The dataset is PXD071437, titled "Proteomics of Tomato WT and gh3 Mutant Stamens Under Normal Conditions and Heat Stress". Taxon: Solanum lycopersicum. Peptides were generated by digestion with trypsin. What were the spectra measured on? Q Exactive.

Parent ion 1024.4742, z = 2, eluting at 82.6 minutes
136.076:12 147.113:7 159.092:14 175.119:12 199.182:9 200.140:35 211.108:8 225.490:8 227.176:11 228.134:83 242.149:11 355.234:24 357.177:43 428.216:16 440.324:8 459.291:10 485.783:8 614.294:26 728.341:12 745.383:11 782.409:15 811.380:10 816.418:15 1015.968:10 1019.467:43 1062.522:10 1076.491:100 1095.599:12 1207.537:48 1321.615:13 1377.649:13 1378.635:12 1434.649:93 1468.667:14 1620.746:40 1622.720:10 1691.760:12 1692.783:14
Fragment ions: 136.076 (imm(Y)), 159.092 (imm(W)), 175.119 (y1), 200.140 (a2), 211.108 (b2-17), 228.134 (b2), 357.177 (b3), 428.216 (b4), 614.294 (b5), 728.341 (b7), 1015.968 (prec-17(2+)), 1019.467 (y8), 1076.491 (y9), 1207.537 (y10), 1377.649 (y12), 1434.649 (b14), 1620.746 (y14), 1691.760 (y15)
ID: NLEAWGGLMGPGHNYFER
Conf.: 0.99
Modifications: none; Formula: C92H130N26O26S; Error: -1.6 ppm; Explained intensity: 73%; Backbone bonds with an ion: 11 of 17; From protein: PLAT domain-containing protein (LOC101262805, A0A3Q7G505); Residues: 71-88; Neutral mass: 2046.934 Da; Residues the ladder does not order: N1-L2, P11-N14, Y15-E17